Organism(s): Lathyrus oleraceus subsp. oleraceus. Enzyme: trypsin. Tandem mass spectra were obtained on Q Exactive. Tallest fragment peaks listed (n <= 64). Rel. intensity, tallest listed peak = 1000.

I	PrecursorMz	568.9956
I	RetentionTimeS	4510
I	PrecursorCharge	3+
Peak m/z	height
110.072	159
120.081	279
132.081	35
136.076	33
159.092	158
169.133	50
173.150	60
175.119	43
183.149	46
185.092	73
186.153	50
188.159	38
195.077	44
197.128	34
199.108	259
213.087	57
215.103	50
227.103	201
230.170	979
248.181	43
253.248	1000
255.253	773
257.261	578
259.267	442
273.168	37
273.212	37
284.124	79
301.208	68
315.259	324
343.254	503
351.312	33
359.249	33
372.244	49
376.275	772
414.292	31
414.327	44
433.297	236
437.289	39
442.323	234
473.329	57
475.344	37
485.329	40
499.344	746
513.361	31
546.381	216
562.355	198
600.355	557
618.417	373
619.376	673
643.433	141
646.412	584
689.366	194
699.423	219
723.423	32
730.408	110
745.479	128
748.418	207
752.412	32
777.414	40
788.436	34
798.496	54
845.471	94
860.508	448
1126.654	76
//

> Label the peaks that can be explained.
ion	m/z
imm(F)	120.081
imm(W)	159.092
DP-CO internal	185.092
PE-CO internal	199.108
DP internal	213.087
VD internal	215.103
PE internal	227.103
whole tag	230.170
y2-NH3^2	273.168
PEG internal	284.124
a1	315.259
b1	343.254
y1-NH3	359.249
y1	376.275
a2	414.327
b2	442.323
b3	499.344
y2	562.355
a4	618.417
y3	619.376
b4	646.412
y4-H2O	730.408
b5	745.479
y4	748.418
y5	845.471
b6	860.508

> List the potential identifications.
(tmt)-IVGFVDPEGWK(tmt) (high)

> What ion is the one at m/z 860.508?
For m/z 860.508, the assignment is b6: the first 6 residues (IVGFVD), charge 1+.

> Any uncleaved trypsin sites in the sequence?
None present.

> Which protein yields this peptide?
lactoylglutathione lyase (KIW84_040171, A0A9D5AMM0, Pisum sativum), residues 258 to 268.